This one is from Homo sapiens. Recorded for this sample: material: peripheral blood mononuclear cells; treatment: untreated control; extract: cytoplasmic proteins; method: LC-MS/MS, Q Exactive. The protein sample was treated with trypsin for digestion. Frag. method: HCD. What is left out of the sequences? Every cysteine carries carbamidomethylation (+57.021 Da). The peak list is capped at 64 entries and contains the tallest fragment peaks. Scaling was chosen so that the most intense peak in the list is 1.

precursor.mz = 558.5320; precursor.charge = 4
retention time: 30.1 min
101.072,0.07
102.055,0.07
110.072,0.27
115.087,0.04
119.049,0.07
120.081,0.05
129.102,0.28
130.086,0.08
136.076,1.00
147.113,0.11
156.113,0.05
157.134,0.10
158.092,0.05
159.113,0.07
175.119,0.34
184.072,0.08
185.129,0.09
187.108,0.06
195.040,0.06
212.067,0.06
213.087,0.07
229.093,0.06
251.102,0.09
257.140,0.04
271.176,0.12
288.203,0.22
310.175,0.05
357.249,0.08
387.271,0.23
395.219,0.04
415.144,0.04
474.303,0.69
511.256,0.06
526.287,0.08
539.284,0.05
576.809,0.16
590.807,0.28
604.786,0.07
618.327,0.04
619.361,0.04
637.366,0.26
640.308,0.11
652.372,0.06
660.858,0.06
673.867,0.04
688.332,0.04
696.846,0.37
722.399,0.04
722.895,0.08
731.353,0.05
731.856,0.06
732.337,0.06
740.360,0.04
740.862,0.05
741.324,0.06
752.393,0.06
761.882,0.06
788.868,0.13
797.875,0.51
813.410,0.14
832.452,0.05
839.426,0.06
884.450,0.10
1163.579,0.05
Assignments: 175.119 -> y1 +R | 288.203 -> y2 +I | 387.271 -> y3 +V | 474.303 -> y4 +S | 752.393 -> y6 +DY | 839.426 -> y7 +S | 185.129 -> b2 +IA | 526.287 -> b9++ | 590.807 -> b10++ +E | 696.846 -> b12++ +PD | 740.360 -> b13++ +S | 797.875 -> b14++ +D | 158.092 -> y1-NH3 | 271.176 -> y2-NH3 | 619.361 -> b6-H2O | 1163.579 -> b10-NH3 | 688.332 -> b12-NH3++ | 731.353 -> b13-H2O++ | 731.856 -> b13-NH3++ | 788.868 -> b14-H2O++ | 157.134 -> a2 | 159.113 -> internal SV-CO | 187.108 -> internal SV | 213.087 -> internal PD | 251.102 -> internal YS | 415.144 -> internal PDSD | 101.072 -> Q immonium | 102.055 -> E immonium | 136.076 -> Y immonium | 740.862 -> b13++ isotope
Peptide call: IAAQRPREEEPDSDYSVIR
Match confidence: 0.98
Modifications: none; Elemental formula: C94H151N29O34; Calculated mass: 2230.0978 Da; Matched intensity: 64%; Cleavages seen: 10 of 18; From protein: CMRF35-like molecule 8 (CD300A, Q9UGN4); Position in protein: 279-297; Protein's organism: Homo sapiens; Observed mass: 2230.099 Da